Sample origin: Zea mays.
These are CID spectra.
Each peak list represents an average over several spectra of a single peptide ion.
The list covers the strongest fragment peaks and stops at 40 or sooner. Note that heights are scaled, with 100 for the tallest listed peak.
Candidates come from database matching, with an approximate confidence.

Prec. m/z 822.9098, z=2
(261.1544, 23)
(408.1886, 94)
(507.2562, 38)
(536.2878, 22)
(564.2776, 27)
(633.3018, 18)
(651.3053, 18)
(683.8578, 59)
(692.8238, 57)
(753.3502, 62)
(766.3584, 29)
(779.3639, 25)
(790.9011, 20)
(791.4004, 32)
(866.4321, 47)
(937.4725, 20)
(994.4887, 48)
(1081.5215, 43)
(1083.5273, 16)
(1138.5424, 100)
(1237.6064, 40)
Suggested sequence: IFM[+15.9949]VGSGALGC[+57.0215]EFLK
Confidence in the match: 99%
Next best: n/a
Elemental formula: C74H117N17O21S2
Theoretical neutral mass: 1643.8051 Da
Matched intensity: 91%
Cleavages seen: 9 of 14
Assignments: 753.3502 y6; 866.4321 y7; 937.4725 y8; 994.4887 y9; 1081.5215 y10; 1138.5424 y11; 1237.6064 y12; 692.8238 y13^2; 766.3584 y14^2; 261.1544 b2; 408.1886 b3; 507.2562 b4; 564.2776 b5; 651.3053 b6; 779.3639 b8; 633.3018 b6-H2O; 536.2878 a5; 790.9011 prec-CH4SO^2; 791.4004 prec-CH4SO^2 iso1